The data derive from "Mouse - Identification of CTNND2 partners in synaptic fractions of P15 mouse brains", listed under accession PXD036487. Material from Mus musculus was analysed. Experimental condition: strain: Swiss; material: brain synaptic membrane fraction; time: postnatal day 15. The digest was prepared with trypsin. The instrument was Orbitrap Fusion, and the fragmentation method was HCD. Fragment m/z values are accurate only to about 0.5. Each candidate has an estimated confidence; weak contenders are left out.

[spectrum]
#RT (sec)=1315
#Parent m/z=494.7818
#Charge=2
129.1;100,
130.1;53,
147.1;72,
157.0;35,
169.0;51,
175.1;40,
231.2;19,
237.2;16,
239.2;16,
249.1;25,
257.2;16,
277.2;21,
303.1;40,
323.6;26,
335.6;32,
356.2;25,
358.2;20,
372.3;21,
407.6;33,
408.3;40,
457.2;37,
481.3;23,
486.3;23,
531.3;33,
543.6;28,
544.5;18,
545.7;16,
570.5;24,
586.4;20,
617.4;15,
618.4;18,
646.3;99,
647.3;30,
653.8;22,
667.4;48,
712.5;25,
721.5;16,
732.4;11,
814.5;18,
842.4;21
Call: SSFPLPGRK
Probability: 0.99
Monoisotopic mass: 987.5502 Da
Error: -1.1 ppm
Share of listed intensity explained: 38%
From protein: NF-kappa-B inhibitor-interacting Ras-like protein 1 (Nkiras1, Q8CEC5)
Protein positions: 175-183
Neutral mass: 987.549 Da
Annotation: y1-H2O = 129.1; y1 or a2 = 147.1; b2-H2O = 157.0; b2 = 175.1; y2 = 303.1; y7++ = 407.6; y4 = 457.2; y5 = 570.5; y6 = 667.4; y7 = 814.5; b8 = 842.4